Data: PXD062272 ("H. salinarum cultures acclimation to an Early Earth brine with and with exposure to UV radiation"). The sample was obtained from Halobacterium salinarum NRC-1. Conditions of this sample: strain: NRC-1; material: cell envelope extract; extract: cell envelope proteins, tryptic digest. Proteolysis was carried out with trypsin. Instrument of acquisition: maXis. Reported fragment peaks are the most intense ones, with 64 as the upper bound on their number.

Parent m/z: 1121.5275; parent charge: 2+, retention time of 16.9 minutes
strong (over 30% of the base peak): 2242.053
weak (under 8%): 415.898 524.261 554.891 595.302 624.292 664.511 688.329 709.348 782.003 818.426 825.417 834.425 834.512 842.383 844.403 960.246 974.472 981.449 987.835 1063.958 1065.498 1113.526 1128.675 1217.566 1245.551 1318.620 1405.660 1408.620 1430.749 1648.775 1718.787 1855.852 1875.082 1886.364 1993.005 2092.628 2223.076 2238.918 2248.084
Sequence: LSWHAGGQSGTYYPLSNEFK (near certain, 99%)
Elemental formula: C103H144N26O31
Calculated mass: 2241.0491 Da
Bonds covered: 10 of 19
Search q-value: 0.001
From protein: Immunogenic protein (imp, Q9HRU5)
Taxon: Halobacterium salinarum
Order not fixed by the main ion series: L1-W3, T11-Y12, P14-L15, S16-K20
Fragment annotation:
y5	624.292
y7	834.425
y11	1318.620
y12	1405.660
y16	1718.787
y17	1855.852
b4	524.261
b5	595.302
b7	709.348
b10	981.449
b12	1245.551
b13	1408.620
b16-H2O++	844.403
a12	1217.566
precursor	2242.053